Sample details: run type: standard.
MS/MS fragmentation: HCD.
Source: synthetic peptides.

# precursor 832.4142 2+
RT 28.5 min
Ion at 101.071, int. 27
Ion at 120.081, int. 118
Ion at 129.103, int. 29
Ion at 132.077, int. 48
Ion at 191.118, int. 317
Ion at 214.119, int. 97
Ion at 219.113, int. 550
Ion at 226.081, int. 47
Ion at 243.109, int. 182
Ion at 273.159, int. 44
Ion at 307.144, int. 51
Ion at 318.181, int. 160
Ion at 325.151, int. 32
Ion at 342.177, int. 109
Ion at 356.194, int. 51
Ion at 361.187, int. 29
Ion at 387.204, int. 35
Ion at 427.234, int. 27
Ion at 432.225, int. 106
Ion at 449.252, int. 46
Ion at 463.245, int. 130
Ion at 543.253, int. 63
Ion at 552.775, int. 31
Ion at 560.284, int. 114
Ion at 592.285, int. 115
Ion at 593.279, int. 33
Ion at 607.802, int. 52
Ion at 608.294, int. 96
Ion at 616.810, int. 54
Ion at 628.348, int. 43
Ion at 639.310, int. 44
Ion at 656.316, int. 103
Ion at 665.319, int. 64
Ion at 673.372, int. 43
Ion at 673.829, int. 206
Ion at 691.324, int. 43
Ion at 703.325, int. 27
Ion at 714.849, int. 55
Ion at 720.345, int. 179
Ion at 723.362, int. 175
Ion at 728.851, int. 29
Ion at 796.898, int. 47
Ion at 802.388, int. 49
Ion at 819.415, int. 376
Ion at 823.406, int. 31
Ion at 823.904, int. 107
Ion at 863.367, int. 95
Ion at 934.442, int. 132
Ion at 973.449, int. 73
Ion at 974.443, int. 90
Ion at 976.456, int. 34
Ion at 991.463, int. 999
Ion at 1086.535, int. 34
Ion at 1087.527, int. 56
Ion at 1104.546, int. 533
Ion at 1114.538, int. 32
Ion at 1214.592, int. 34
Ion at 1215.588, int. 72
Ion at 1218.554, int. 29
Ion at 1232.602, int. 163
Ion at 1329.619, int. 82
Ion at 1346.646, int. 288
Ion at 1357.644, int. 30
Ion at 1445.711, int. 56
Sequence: AFVNQLGDVQERC[+57.0215]K [confident]
Mods: carbamidomethylation on C13
Chemical formula: C70H114N22O23S
Monoisotopic mass: 1662.8148 Da
Bond coverage: 12 of 13
Precursor neutral mass: 1662.814 Da
What each peak is: 101.071 -> imm(Q), 120.081 -> imm(F), 129.103 -> y1-H2O+, 191.118 -> a2+, 214.119 -> VN internal, 219.113 -> b2+, 243.109 -> NQ internal, 307.144 -> y2+, 318.181 -> b3+, 342.177 -> VNQ internal, 356.194 -> NQL internal, 361.187 -> FVN internal, 432.225 -> b4+, 463.245 -> y3+, 543.253 -> b5-NH3+, 552.775 -> y9++, 560.284 -> b5+, 592.285 -> y4+, 607.802 -> y10-H2O++, 608.294 -> y10-NH3++, 616.810 -> y10++, 665.319 -> y11-NH3++, 673.372 -> b6+, 673.829 -> y11++, 703.325 -> y5-NH3+, 714.849 -> y12-NH3++, 720.345 -> y5+, 723.362 -> y12++, 796.898 -> y13++, 802.388 -> y6-NH3+, 819.415 -> y6+, 823.406 -> parent-H2O++, 823.904 -> parent-NH3++, 934.442 -> y7+, 973.449 -> y8-H2O+, 974.443 -> y8-NH3+, 991.463 -> y8+, 1086.535 -> y9-H2O+, 1087.527 -> y9-NH3+, 1104.546 -> y9+, 1214.592 -> y10-H2O+, 1215.588 -> y10-NH3+, 1232.602 -> y10+, 1329.619 -> y11-NH3+, 1346.646 -> y11+, 1445.711 -> y12+